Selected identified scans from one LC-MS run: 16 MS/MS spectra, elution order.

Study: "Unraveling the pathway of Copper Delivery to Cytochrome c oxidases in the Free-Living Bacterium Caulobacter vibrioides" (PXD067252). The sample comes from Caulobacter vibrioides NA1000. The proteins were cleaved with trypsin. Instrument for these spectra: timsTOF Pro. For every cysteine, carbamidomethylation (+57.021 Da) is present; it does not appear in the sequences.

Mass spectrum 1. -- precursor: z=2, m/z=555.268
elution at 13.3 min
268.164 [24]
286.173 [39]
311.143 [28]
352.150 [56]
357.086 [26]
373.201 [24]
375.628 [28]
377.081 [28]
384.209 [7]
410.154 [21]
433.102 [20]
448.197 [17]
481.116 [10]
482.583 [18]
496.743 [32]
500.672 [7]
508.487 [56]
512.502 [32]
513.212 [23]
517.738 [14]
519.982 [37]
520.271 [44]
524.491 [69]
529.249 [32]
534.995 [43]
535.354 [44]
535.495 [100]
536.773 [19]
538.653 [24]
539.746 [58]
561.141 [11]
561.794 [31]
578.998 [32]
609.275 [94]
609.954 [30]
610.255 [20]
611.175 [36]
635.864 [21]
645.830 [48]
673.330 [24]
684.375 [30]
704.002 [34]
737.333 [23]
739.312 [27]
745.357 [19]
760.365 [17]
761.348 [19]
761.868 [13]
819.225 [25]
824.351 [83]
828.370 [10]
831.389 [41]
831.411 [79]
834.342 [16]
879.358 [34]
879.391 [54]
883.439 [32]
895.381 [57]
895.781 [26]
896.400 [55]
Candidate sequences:
1) TIASQM(ox)ESAR, 90%
Calculated monoisotopic mass: 1108.5183 Da; Cleavages seen: 4 of 9; Species: Caulobacter vibrioides; Observed mass: 1108.521 Da
Peak identities: 609.28 is y5, 737.33 is y6, 824.35 is y7, 895.38 is y8, 448.20 is y8^2, 286.17 is b3, 373.20 is b4, 831.39 is y8-CH4SO, 268.16 is b3-H2O

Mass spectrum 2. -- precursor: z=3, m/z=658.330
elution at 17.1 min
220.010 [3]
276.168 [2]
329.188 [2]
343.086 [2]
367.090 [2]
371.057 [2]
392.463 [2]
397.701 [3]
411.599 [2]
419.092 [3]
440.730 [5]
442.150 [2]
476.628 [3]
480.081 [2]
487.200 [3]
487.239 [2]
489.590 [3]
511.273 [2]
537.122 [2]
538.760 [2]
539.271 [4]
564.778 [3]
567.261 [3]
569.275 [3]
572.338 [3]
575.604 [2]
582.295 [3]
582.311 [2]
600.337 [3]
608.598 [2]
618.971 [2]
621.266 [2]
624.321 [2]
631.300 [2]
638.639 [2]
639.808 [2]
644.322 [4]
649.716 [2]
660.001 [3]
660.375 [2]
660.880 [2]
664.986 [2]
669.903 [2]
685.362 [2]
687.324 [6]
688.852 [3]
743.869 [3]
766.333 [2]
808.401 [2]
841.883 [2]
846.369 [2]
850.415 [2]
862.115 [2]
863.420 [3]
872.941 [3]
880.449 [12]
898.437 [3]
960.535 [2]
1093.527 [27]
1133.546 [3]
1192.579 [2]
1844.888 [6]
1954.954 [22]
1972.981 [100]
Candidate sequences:
1) KTQEIPSGHDPSKYETR, 90%
Calculated monoisotopic mass: 1971.9650 Da; Cleavages seen: 6 of 16; Species: Caulobacter vibrioides; Observed mass: 1971.968 Da
Peak identities: 276.17 is y2, 880.45 is y7, 440.73 is y7^2, 687.32 is y12^2, 743.87 is y13^2, 808.40 is y14^2, 1844.89 is y16, 600.34 is b5, 1093.53 is b10, 863.42 is y7-NH3, 538.76 is b10-NH3^2, 572.34 is a5, 1972.98 is p

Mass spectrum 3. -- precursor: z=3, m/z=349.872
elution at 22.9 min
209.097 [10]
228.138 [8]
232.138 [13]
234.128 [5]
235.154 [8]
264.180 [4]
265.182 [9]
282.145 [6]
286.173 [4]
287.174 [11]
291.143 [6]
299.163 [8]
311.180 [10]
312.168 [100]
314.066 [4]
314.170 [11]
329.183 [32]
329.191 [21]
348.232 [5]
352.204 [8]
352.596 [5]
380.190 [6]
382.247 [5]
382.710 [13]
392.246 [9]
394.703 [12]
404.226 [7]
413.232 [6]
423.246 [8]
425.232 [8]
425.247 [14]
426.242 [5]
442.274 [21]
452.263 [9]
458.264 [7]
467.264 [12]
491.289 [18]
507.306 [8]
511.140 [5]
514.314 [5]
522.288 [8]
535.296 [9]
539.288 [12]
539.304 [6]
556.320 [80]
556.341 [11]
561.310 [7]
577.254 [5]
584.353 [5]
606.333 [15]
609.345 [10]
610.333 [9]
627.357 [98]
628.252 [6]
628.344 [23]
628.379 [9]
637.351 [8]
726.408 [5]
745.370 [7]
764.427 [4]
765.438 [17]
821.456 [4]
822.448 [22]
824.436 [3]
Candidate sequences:
1) ILGHANLPGR, 99%
Calculated monoisotopic mass: 1046.5985 Da; Cleavages seen: 6 of 9; Species: Caulobacter vibrioides; Observed mass: 1046.594 Da
Peak identities: 232.14 is y2, 329.19 is y3, 442.27 is y4, 556.32 is y5, 627.36 is y6, 764.43 is y7, 382.71 is y7^2, 606.33 is b6, 311.18 is y3-H2O, 312.17 is y3-NH3, 425.25 is y4-NH3, 539.29 is y5-NH3, 610.33 is y6-NH3

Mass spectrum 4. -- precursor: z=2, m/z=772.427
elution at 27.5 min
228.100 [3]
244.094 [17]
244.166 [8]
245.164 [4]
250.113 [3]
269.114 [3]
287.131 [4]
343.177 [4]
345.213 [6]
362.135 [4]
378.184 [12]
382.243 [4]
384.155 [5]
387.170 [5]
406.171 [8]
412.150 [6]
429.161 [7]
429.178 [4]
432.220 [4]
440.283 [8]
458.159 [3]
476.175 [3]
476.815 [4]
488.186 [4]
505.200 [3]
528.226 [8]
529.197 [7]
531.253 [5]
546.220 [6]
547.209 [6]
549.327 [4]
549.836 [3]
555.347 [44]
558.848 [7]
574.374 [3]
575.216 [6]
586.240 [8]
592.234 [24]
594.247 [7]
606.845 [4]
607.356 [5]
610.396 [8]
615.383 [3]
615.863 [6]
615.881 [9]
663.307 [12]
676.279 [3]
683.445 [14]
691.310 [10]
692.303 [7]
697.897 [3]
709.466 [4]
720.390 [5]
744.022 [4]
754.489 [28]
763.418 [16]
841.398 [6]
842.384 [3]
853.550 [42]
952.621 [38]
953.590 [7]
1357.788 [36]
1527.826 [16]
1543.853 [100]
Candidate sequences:
1) DAGANYVVAKPITPK, 99%
Calculated monoisotopic mass: 1542.8406 Da; Cleavages seen: 10 of 14; Species: Caulobacter vibrioides; Observed mass: 1542.839 Da
Peak identities: 244.17 is y2, 345.21 is y3, 555.35 is y5, 683.45 is y6, 754.49 is y7, 853.55 is y8, 952.62 is y9, 476.82 is y9^2, 1357.79 is y13, 244.09 is b3, 429.18 is b5, 592.23 is b6, 691.31 is b7, 440.28 is y4-H2O, 549.84 is y10-NH3^2, 606.85 is y11-NH3^2, 412.15 is b5-NH3, 575.22 is b6-NH3, 663.31 is a7, 763.42 is p-H2O^2, 1543.85 is p, 406.17 is internal GANY

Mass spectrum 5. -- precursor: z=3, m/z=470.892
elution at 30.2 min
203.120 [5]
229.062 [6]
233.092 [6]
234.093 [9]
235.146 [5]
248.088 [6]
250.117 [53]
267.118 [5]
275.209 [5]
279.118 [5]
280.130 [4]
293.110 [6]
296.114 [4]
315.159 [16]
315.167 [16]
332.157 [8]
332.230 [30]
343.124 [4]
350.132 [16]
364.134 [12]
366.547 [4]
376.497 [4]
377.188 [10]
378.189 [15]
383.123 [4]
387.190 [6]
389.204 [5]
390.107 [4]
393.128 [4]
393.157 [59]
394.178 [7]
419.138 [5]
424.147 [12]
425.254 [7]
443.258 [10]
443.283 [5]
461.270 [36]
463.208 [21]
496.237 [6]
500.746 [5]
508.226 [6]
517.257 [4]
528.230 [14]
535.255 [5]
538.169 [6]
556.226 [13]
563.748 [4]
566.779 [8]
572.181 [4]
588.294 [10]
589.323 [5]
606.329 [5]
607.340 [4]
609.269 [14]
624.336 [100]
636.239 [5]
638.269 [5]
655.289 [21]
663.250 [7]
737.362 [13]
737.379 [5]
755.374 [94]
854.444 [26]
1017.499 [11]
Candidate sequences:
1) FMNYVMYEGKK with an M+1 precursor, 90%
Calculated monoisotopic mass: 1408.6519 Da; Cleavages seen: 8 of 10; Observed mass: 1409.654 Da (M+1 peak)
Peak identities: 275.21 is y2, 332.23 is y3, 461.27 is y4, 624.34 is y5, 755.37 is y6, 378.19 is y6^2, 854.44 is y7, 1017.50 is y8, 279.12 is b2, 393.16 is b3, 556.23 is b4, 655.29 is b5, 443.26 is y4-H2O, 606.33 is y5-H2O, 737.36 is y6-H2O, 500.75 is y8-NH3^2, 638.27 is b5-NH3, 528.23 is a4, 293.11 is internal YE, 315.17 is internal EGK, 350.13 is internal YEG, 394.18 is internal YVM, 508.23 is internal MNYV

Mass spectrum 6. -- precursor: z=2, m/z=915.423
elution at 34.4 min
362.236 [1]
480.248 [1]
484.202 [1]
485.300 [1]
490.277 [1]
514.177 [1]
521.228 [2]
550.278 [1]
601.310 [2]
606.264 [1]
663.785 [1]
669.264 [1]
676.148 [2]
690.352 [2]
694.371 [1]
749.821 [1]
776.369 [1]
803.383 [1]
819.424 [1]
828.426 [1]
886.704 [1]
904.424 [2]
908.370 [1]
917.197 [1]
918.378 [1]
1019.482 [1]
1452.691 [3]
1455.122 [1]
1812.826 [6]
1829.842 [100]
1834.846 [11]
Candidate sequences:
1) KFGFSEDEAEAEPFAR, 90%
Calculated monoisotopic mass: 1828.8268 Da; Cleavages seen: 4 of 15; Species: Caulobacter vibrioides; Observed mass: 1828.831 Da
Peak identities: 490.28 is y4, 690.35 is y6, 1019.48 is y9, 606.26 is b11^2, 601.31 is y5-H2O, 1829.84 is p

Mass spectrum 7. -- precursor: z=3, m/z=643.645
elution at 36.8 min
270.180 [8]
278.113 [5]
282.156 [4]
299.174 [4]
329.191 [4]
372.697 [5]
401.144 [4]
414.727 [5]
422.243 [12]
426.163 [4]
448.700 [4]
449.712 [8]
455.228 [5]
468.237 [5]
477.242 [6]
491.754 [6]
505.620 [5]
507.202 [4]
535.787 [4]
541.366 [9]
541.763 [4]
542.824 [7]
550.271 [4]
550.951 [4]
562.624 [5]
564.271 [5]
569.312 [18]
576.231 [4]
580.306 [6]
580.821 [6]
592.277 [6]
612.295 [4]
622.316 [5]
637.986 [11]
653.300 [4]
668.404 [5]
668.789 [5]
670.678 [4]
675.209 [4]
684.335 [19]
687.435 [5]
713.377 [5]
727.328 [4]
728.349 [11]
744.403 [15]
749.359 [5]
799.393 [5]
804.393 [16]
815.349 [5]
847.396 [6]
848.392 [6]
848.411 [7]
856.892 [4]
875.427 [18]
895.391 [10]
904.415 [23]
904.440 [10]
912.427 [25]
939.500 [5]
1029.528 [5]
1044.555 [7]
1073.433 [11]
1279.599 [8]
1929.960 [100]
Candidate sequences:
1) YKGYGASANIGYDFGFAK, 90%
Calculated monoisotopic mass: 1927.9105 Da; Cleavages seen: 7 of 17; Species: Caulobacter vibrioides; Observed mass: 1927.913 Da
Peak identities: 422.24 is y4, 569.31 is y5, 684.34 is y6, 847.40 is y7, 904.42 is y8, 727.33 is b7, 912.43 is b9, 541.76 is b11^2, 895.39 is b9-NH3, 278.11 is internal GYG, 426.16 is internal YDF

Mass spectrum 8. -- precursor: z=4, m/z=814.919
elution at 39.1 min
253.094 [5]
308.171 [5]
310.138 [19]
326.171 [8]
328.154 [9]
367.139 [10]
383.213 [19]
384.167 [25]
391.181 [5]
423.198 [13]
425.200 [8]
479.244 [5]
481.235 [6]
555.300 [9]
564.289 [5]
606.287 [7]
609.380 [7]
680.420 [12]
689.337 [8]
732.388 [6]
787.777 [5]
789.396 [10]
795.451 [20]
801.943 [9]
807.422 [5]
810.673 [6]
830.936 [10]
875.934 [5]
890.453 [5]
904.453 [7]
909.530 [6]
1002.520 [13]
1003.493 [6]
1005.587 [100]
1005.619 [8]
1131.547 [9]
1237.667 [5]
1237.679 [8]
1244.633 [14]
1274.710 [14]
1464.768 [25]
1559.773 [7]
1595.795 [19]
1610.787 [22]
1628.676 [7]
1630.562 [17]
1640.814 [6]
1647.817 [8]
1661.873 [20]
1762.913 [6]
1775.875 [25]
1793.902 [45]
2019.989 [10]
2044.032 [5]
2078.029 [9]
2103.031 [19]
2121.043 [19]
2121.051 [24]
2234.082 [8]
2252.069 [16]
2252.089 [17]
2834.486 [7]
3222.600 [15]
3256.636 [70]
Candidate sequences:
1) VAHDPSTLTVKEDTTPTPETMPLDALIAHR, 90%
Calculated monoisotopic mass: 3255.6445 Da; Cleavages seen: 12 of 29; Species: Caulobacter vibrioides; Observed mass: 3255.647 Da
Peak identities: 383.21 is y3, 609.38 is y5, 680.42 is y6, 795.45 is y7, 1005.59 is y9, 1237.67 is y11, 732.39 is y13^2, 1661.87 is y15, 1762.91 is y16, 2834.49 is y26, 308.17 is b3, 423.20 is b4, 1595.80 is b15, 1793.90 is b17, 2019.99 is b19, 2121.04 is b20, 2252.07 is b21, 904.45 is b9-H2O, 789.40 is b15-H2O^2, 1775.88 is b17-H2O, 2103.03 is b20-H2O, 2234.08 is b21-H2O, 810.67 is p-NH3^4, 3256.64 is p, 253.09 is internal HD, 326.17 is internal PLD, 425.20 is internal PTPE

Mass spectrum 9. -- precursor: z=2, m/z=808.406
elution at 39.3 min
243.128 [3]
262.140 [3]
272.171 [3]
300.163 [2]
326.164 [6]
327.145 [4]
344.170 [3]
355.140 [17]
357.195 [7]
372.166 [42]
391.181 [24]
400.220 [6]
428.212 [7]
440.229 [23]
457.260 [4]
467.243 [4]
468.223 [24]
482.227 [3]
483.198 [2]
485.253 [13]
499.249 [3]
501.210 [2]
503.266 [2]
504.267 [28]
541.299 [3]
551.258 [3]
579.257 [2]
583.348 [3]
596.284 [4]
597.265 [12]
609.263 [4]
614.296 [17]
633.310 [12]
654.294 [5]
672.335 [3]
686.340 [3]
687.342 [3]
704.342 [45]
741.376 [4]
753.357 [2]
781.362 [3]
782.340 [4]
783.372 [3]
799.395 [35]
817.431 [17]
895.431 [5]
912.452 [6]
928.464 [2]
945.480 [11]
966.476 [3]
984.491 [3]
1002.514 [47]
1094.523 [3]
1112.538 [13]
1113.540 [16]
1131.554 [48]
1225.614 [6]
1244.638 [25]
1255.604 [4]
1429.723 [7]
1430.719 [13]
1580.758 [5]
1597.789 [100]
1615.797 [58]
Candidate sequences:
1) QGWIEGQIAEIEDK, 99%
Calculated monoisotopic mass: 1614.7890 Da; Cleavages seen: 11 of 13; Species: Caulobacter vibrioides; Observed mass: 1614.797 Da
Peak identities: 262.14 is y2, 391.18 is y3, 504.27 is y4, 633.31 is y5, 704.34 is y6, 817.43 is y7, 945.48 is y8, 1002.51 is y9, 1131.55 is y10, 1244.64 is y11, 1430.72 is y12, 372.17 is b3, 485.25 is b4, 614.30 is b5, 912.45 is b8, 1112.54 is b10, 1225.61 is b11, 686.34 is y6-H2O, 400.22 is y7-H2O^2, 928.46 is y8-NH3, 984.49 is y9-H2O, 1113.54 is y10-H2O, 355.14 is b3-NH3, 467.24 is b4-H2O, 468.22 is b4-NH3, 596.28 is b5-H2O, 597.27 is b5-NH3, 654.29 is b6-NH3, 781.36 is b7-H2O, 782.34 is b7-NH3, 895.43 is b8-NH3, 966.48 is b9-NH3, 1094.52 is b10-H2O, 344.17 is a3, 457.26 is a4, 799.40 is p-H2O^2, 1615.80 is p, 357.20 is internal GWI, 428.21 is internal IEGQ

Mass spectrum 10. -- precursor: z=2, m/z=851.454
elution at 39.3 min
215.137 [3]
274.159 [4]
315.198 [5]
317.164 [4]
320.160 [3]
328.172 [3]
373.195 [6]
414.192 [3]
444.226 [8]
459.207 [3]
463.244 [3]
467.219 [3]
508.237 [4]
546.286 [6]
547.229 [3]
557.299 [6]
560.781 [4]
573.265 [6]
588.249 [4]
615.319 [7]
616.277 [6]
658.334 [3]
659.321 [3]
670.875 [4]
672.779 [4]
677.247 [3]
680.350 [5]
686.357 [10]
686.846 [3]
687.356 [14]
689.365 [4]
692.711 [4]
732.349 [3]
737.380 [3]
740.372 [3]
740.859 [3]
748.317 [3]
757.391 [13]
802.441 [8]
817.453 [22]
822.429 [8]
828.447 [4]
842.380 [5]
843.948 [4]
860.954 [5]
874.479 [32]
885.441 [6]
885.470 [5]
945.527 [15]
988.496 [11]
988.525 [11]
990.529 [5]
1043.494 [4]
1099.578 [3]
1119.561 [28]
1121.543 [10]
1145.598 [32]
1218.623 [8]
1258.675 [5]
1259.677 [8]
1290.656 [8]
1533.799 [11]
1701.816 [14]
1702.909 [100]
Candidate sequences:
1) AAAMVLEAAGPPLTYAR, 90%
Calculated monoisotopic mass: 1700.8920 Da; Cleavages seen: 6 of 16; Species: Caulobacter vibrioides; Observed mass: 1700.893 Da
Peak identities: 817.45 is y7, 874.48 is y8, 945.53 is y9, 1145.60 is y11, 1258.68 is y12, 444.23 is b5, 686.36 is b7, 757.39 is b8, 885.44 is b10, 670.88 is y13-NH3^2, 1259.68 is y12 isotope

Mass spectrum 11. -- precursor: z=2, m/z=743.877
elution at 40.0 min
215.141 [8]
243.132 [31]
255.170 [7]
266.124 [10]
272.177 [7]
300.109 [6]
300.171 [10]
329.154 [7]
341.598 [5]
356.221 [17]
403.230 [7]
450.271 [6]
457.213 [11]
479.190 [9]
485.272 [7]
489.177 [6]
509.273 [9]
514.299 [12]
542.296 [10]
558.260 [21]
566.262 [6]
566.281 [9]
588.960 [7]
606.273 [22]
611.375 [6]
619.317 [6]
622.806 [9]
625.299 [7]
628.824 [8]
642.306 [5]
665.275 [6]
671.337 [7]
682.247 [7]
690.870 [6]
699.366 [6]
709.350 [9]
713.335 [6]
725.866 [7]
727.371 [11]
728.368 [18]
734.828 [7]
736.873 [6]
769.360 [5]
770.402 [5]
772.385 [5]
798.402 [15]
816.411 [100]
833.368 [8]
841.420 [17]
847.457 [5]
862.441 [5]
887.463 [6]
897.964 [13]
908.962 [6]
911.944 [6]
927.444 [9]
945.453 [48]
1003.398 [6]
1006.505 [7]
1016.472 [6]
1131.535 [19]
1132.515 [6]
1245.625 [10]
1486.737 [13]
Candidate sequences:
1) IELWEPLKGDSEA, 90%
Calculated monoisotopic mass: 1485.7351 Da; Cleavages seen: 5 of 12; Species: Caulobacter vibrioides; Observed mass: 1485.739 Da
Peak identities: 606.27 is y6, 816.41 is y8, 945.45 is y9, 1131.54 is y10, 566.26 is y10^2, 622.81 is y11^2, 243.13 is b2, 356.22 is b3, 542.30 is b4, 671.34 is b5, 798.40 is y8-H2O, 927.44 is y9-H2O, 215.14 is a2, 514.30 is a4, 1486.74 is p, 272.18 is internal LW-CO, 300.17 is internal LW, 558.26 is internal ELWE

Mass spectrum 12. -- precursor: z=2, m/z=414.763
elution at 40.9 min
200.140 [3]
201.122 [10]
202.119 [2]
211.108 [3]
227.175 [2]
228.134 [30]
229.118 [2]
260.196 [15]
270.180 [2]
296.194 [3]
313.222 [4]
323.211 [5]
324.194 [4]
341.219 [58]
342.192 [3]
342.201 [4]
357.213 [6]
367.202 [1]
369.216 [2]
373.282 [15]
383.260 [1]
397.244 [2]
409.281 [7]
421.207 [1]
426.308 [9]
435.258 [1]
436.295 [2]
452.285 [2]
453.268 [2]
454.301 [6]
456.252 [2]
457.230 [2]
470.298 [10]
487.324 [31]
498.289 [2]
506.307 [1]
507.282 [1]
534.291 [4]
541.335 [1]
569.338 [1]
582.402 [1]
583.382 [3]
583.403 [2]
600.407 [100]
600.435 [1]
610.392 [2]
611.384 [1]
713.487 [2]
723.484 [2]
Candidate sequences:
1) DILNLIK, 99%
Calculated monoisotopic mass: 827.5117 Da; Cleavages seen: 5 of 6; Species: Caulobacter vibrioides; Observed mass: 827.511 Da
Peak identities: 260.20 is y2, 373.28 is y3, 487.32 is y4, 600.41 is y5, 713.49 is y6, 229.12 is b2, 342.20 is b3, 456.25 is b4, 569.34 is b5, 470.30 is y4-NH3, 583.38 is y5-NH3, 211.11 is b2-H2O, 324.19 is b3-H2O, 201.12 is a2, 541.34 is a5, 200.14 is internal LN-CO, 227.18 is internal IL, 228.13 is internal LN, 341.22 is internal ILN, 454.30 is internal ILNL

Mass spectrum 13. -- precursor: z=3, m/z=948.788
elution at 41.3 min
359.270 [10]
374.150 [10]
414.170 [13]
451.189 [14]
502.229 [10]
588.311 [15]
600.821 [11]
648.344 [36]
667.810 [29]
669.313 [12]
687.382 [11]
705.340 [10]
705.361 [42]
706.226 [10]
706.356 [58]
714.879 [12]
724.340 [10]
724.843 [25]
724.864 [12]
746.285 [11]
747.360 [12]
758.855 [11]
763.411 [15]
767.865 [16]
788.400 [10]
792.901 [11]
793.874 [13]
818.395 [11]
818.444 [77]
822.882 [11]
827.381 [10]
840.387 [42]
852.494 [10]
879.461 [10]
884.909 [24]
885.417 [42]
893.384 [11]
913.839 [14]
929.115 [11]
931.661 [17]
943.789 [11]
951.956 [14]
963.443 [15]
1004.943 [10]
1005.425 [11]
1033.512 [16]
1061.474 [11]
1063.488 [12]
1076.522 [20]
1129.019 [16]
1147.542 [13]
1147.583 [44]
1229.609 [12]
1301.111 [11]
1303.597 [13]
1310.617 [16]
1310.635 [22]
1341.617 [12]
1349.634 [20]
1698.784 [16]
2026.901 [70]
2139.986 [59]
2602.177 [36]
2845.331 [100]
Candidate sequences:
1) KIPYSPGCGSASEISYAEELGCEIVK, 90%
Calculated monoisotopic mass: 2843.3357 Da; Cleavages seen: 10 of 25; Species: Caulobacter vibrioides; Observed mass: 2843.342 Da
Peak identities: 359.27 is y3, 648.34 is y5, 705.36 is y6, 818.44 is y7, 1076.52 is y9, 1147.58 is y10, 1310.64 is y11, 667.81 is b13^2, 724.34 is b14^2, 767.87 is b15^2, 884.91 is b17^2, 2026.90 is b19, 2139.99 is b20, 1349.63 is b25^2, 747.36 is y13-NH3^2, 885.42 is b8-H2O, 758.86 is b15-H2O^2, 840.39 is b16-H2O^2, 1004.94 is b19-H2O^2, 1005.43 is b19-NH3^2, 1061.47 is b20-H2O^2, 502.23 is internal PYSPG

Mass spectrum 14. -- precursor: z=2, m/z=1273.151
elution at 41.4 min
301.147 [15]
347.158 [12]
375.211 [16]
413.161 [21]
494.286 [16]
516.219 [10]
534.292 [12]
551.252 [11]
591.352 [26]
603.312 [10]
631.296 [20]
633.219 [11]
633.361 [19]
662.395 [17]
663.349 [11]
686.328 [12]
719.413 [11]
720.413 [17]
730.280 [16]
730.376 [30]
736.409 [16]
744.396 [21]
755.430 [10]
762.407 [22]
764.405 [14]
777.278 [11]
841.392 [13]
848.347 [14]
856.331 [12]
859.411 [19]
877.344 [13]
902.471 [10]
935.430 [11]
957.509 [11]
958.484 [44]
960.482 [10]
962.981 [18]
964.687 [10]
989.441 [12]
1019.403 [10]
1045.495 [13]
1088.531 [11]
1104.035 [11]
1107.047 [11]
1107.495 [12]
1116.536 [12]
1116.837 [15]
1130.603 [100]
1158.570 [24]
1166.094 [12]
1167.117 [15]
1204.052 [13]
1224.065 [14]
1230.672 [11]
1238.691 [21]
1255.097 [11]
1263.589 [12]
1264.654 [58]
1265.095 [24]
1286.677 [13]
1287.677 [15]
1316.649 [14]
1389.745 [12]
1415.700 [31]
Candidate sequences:
1) AGSSTGAVVEVEATGVPAGWGAPLYAK, 90%
Calculated monoisotopic mass: 2544.2860 Da; Cleavages seen: 11 of 26; Species: Caulobacter vibrioides; Observed mass: 2544.287 Da
Peak identities: 591.35 is y5, 662.40 is y6, 719.41 is y7, 1130.60 is y11, 1286.68 is y13, 631.30 is b8, 730.38 is b9, 859.41 is b10, 958.48 is b11, 1158.57 is b13, 1316.65 is b15, 1415.70 is b16, 841.39 is b10-H2O, 603.31 is a8, 1264.65 is p-NH3^2, 1287.68 is y13 isotope

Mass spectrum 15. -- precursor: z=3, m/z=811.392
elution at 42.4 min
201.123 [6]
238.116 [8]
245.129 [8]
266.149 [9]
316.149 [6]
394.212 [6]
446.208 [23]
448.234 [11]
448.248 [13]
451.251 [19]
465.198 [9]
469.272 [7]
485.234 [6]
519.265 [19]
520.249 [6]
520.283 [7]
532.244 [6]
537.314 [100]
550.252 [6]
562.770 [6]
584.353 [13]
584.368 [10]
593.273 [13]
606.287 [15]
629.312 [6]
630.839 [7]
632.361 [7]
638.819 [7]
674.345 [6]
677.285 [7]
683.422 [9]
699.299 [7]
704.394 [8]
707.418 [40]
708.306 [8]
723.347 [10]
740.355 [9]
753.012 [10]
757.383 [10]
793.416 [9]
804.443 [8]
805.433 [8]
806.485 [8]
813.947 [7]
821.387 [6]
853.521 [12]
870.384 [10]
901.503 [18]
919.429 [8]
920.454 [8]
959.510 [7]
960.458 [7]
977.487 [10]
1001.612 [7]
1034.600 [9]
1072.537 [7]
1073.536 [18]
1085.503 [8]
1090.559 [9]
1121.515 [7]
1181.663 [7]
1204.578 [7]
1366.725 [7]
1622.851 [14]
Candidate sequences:
1) LTAEYYEVSTAMDGPTALAMAAR, 90%
Calculated monoisotopic mass: 2431.1399 Da; Cleavages seen: 8 of 22; Species: Caulobacter vibrioides; Observed mass: 2431.154 Da
Peak identities: 448.23 is y4, 519.27 is y5, 632.36 is y6, 804.44 is y8, 901.50 is y9, 451.25 is y9^2, 1073.54 is y11, 1204.58 is y12, 870.38 is b7, 394.21 is y8-NH3^2, 629.31 is y13-H2O^2, 919.43 is y18-NH3^2, 723.35 is b6-H2O, 316.15 is internal EVS, 465.20 is internal TAEY

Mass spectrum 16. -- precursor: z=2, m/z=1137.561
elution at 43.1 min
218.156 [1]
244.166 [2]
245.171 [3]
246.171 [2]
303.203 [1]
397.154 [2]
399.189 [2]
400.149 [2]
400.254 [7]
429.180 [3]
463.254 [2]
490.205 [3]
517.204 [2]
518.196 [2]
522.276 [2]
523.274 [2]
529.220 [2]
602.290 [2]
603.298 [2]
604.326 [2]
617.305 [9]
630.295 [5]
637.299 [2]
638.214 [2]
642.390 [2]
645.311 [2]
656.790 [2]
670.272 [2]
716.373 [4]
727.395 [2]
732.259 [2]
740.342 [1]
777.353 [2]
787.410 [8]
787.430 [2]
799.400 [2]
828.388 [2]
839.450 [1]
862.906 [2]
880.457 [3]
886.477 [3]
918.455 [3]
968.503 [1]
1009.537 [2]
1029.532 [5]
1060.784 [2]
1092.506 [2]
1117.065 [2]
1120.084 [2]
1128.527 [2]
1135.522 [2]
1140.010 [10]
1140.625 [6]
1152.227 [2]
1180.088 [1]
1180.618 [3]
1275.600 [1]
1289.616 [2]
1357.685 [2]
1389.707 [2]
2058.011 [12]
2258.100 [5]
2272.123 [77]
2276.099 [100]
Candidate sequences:
1) SGGEWISSIDLENVAVGCPGVK, 90%
Calculated monoisotopic mass: 2273.0998 Da; Cleavages seen: 8 of 21; Species: Caulobacter vibrioides; Observed mass: 2273.107 Da
Peak identities: 303.20 is y3, 400.25 is y4, 617.31 is y6, 716.37 is y7, 787.41 is y8, 886.48 is y9, 1357.69 is y13, 517.20 is b5